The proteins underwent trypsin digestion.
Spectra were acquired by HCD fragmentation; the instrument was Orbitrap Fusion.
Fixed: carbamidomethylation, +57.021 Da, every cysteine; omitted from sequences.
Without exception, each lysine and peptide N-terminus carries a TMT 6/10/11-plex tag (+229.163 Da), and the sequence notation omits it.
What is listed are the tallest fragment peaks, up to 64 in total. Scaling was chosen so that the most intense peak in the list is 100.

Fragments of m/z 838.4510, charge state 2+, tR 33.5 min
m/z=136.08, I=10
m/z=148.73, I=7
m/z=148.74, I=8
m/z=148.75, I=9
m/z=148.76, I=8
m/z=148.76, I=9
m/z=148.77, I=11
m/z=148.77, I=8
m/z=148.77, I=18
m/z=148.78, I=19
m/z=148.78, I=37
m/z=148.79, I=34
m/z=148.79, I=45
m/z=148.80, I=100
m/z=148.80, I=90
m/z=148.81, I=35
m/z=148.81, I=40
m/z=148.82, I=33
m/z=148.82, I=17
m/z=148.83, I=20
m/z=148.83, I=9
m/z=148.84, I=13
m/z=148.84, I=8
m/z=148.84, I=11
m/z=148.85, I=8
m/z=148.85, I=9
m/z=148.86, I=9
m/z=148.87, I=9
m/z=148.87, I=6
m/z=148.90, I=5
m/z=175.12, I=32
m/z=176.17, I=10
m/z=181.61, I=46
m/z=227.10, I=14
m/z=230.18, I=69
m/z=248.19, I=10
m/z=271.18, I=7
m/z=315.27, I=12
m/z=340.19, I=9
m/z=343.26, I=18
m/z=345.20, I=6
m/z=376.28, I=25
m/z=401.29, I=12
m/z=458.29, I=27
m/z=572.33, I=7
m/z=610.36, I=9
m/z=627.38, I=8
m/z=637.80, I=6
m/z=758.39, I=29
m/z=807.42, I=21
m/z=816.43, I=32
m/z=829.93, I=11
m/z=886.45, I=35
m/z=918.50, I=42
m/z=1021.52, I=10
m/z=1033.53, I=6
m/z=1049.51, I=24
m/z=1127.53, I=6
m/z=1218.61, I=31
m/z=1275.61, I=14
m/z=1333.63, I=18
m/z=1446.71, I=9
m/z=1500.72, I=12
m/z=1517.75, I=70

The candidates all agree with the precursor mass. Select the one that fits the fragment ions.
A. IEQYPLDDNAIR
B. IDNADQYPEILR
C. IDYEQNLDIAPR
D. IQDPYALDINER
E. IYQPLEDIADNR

Candidate B, IDNADQYPEILR. Count of matched b and y ions: 4 for A, 14 for B, 5 for C, 3 for D and 3 for E.

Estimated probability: 0.99
Peaks accounted for:
* 918.50 = y7
* 886.45 = b6
* 175.12 = y1
* 1218.61 = y10
* 758.39 = b5
* 458.29 = b2
* 1049.51 = b7
* 343.26 = b1
* 1333.63 = y11
* 1275.61 = b9
* 315.27 = a1
* 401.29 = y3
* 829.93 = precursor-NH3^2+
* 136.08 = immonium Y
* 1021.52 = a7
* 610.36 = y5-NH3
* 340.19 = internal-PEI
* 627.38 = y5
* 271.18 = y2-NH3
* 572.33 = b3
* 1033.53 = y8